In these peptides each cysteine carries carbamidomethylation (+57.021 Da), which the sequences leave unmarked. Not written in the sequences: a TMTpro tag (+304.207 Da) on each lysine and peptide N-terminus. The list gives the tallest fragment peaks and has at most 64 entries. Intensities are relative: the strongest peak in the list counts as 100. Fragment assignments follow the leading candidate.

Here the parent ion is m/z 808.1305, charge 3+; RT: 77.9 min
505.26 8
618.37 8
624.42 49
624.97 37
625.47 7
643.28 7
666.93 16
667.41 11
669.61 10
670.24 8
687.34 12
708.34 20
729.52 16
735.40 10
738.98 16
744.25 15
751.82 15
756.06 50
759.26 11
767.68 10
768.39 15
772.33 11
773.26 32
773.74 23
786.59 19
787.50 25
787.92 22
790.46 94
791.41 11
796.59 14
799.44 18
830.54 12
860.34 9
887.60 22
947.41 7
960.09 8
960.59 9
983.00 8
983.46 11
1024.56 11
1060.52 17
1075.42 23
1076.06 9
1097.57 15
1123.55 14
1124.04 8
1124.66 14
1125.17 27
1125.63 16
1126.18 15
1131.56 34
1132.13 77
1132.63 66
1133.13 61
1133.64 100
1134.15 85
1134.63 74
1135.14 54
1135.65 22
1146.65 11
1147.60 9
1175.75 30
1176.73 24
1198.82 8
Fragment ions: b2 = 505.26; b3 = 618.37; y8++ = 624.42; b4-H2O = 687.34; b6 = 947.41; y15++ = 1024.56; b7 or b14++ = 1060.52; b15++ = 1124.66; b8 = 1175.75; b8 M+1 = 1176.73
Putative peptide: AEISLELDKNGLQVER
Match probability: 0.90
PTMs: only the fixed ones
Monoisotopic mass: 2421.3724 Da
Matched intensity: 12%
Bond coverage: 6 of 15
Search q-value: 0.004
Source protein: Glutamine synthetase (KY5_2186, A0A291Q6Z0)
Location: 192-207

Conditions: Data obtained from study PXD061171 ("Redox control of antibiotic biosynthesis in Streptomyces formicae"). Derived from Streptomyces formicae. Sample details: material: whole-cell biomass; medium: SFM agar; time: 5 days growth. Peptides were produced with trypsin as the protease. Instrument and fragmentation method: Orbitrap Eclipse, CID. Expect fragment mass errors of up to 0.5 m/z.